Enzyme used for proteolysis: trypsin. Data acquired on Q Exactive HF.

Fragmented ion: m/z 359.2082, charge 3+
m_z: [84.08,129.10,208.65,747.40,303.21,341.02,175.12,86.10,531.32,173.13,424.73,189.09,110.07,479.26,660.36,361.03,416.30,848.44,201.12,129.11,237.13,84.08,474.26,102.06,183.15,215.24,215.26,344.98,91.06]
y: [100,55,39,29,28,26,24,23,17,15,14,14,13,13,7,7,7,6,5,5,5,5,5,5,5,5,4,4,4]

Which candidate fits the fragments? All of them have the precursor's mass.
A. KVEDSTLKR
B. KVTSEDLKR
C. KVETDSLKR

Chosen: B (KVTSEDLKR). Per candidate, the matched b and y ions number 7 for A, 9 for B and 7 for C.

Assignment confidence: 99%
Fragment annotation: K-NH3 immonium (84.08), L/I immonium (86.10), E immonium (102.06), R immonium (129.11), internal VT-CO (173.13), y1 (175.12), internal TS (189.09), internal VT (201.12), y3++ (208.65), y2 (303.21), y3 (416.30), y7++ (424.73), y8++ (474.26), y4 (531.32), y6 (747.40), y7 (848.44)